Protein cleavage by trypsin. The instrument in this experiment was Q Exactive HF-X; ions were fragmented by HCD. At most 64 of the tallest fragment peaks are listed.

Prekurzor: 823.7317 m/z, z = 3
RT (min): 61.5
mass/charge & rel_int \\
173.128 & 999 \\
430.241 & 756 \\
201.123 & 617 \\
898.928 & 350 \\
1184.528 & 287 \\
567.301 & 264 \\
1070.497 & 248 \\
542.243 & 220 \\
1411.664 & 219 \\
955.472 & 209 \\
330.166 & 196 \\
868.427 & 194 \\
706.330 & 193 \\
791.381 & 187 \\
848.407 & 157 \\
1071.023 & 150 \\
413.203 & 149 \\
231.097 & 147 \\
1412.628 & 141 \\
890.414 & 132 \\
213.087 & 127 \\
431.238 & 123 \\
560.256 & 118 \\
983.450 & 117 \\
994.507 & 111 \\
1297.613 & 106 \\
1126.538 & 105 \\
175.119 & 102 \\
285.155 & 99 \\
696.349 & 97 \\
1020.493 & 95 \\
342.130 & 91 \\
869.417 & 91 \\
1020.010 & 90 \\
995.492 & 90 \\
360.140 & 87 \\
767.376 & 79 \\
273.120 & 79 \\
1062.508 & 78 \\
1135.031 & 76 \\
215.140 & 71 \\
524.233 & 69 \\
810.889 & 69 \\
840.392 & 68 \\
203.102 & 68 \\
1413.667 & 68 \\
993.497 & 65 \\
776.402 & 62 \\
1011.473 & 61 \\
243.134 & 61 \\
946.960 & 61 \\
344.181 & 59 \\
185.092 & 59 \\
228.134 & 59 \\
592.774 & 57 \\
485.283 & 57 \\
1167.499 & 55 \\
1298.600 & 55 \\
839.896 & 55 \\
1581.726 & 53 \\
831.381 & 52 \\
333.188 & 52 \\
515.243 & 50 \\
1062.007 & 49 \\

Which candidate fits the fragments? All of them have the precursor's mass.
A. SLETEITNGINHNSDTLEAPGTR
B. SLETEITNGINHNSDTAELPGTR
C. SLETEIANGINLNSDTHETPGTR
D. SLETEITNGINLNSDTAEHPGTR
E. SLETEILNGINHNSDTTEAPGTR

SLETEITNGINLNSDTAEHPGTR, choice D. b and y ions matched to peaks: 17 for A, 17 for B, 12 for C, 22 for D and 12 for E.

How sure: firm, 99%
Fragment ions: {"173.128": "a2", "175.119": "y1", "201.123": "b2", "203.102": "internal ET-CO", "213.087": "internal ET-H2O", "215.140": "internal IT", "228.134": "internal IN", "231.097": "internal ET", "243.134": "internal LE", "273.120": "internal TNG", "285.155": "internal NGI", "330.166": "b3", "333.188": "y3", "342.130": "internal ETE-H2O", "344.181": "internal LET", "360.140": "internal ETE", "413.203": "b4-H2O", "430.241": "y4", "542.243": "b5-H2O", "560.256": "b5", "567.301": "y5", "592.774": "y11²⁺", "696.349": "y6", "706.330": "y13²⁺", "767.376": "y7", "791.381": "y15²⁺", "839.896": "y16-NH3²⁺", "840.392": "y16-NH3²⁺ iso1", "848.407": "y16²⁺", "868.427": "y8", "890.414": "y17-NH3²⁺", "898.928": "y17²⁺", "946.960": "y18-NH3²⁺", "955.472": "y18²⁺", "983.450": "y9", "1011.473": "b19-H2O²⁺", "1062.007": "y20-NH3²⁺", "1062.508": "y20-NH3²⁺ iso1", "1070.497": "y10", "1135.031": "y21²⁺", "1167.499": "y11-NH3", "1184.528": "y11", "1297.613": "y12", "1411.664": "y13"}